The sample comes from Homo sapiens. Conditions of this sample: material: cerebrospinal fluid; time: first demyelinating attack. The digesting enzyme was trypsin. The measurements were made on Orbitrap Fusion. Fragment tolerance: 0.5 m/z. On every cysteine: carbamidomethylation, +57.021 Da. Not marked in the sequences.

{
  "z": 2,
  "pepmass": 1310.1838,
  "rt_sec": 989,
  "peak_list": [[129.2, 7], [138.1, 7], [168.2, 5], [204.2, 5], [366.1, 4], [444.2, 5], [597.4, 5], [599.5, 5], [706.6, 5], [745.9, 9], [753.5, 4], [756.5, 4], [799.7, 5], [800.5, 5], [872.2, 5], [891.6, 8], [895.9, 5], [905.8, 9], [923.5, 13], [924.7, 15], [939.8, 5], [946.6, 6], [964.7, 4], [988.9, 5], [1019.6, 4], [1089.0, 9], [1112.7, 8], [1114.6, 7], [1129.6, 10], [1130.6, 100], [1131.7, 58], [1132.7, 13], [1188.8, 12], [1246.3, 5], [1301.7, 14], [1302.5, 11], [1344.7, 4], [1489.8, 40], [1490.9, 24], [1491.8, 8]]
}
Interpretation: SLNEEAVKKDNSVHWERPQKPK [highly likely]
Modifications: none
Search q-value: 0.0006
Species: Homo sapiens
Fragment annotation: {"597.4": "y5", "753.5": "y6", "988.9": "y16 2+", "1089.0": "y18 2+", "444.2": "b4", "1114.6": "b10", "129.2": "y1-H2O", "1188.8": "b20 2+ or y9-NH3"}